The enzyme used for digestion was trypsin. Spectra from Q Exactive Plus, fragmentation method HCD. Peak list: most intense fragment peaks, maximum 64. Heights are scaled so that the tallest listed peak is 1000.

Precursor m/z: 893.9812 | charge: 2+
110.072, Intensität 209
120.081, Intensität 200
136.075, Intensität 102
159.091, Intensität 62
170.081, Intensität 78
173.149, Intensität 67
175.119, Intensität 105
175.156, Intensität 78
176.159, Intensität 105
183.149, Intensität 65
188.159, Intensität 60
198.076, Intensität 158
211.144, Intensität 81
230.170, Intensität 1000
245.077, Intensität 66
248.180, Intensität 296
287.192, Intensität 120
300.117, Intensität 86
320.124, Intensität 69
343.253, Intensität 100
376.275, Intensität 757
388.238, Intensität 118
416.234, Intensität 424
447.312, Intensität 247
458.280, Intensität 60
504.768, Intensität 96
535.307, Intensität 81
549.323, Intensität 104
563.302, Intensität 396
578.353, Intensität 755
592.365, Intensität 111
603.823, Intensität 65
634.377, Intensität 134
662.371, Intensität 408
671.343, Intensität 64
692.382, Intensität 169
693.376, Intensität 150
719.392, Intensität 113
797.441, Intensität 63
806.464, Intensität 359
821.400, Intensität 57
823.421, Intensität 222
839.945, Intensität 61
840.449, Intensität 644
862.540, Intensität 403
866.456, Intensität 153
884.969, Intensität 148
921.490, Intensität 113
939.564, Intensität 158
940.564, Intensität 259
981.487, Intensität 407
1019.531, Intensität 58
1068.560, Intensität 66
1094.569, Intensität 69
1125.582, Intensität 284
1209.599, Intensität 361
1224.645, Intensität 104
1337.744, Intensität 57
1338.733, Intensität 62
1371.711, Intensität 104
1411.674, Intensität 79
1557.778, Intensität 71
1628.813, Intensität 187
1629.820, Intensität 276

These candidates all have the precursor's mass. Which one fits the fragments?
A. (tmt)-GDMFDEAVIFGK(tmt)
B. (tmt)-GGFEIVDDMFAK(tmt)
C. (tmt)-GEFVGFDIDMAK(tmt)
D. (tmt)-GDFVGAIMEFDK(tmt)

(C)
How many b and y ions does each candidate match? 4 for A, 5 for B, 20 for C and 4 for D.

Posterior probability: 99%
Ions assigned:
230.170,cleaved tag
376.275,y1
578.353,y3
416.234,b2
662.371,b4
981.487,b7
563.302,b3
1209.599,b9
806.464,y5
1125.582,y8
447.312,y2
120.081,imm. F
866.456,b6
693.376,y4
884.969,parent-H2O++
634.377,a4
287.192,b1
388.238,a2
921.490,y6
719.392,b5
1371.711,y10
1224.645,y9
535.307,a3
1411.674,b11
1094.569,b8
320.124,int GFD
1068.560,y7
603.823,y9-H2O++